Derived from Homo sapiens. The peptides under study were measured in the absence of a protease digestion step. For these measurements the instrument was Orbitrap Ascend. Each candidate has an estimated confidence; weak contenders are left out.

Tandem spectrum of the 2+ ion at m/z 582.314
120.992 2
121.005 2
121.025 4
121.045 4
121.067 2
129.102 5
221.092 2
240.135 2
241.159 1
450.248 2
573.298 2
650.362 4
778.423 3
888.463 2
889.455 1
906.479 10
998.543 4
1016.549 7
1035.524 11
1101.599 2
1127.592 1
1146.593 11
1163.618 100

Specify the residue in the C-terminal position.
The residue is phenylalanine (F).

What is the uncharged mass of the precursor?
It comes to 1162.613 Da, via (m/z − 1.00728) × 2.

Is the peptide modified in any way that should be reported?
None to report.

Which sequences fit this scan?
KEQQSLQRF
Chance of being right: 0.99

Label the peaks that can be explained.
1163.618 parent | 1035.524 y8 | 906.479 y7 | 650.362 y5 | 998.543 b8 | 778.423 y6 | 240.135 b2-H2O | 888.463 y7-H2O | 450.248 y3 | 889.455 y7-NH3

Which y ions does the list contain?
y3, y5, y6, y7 and y8.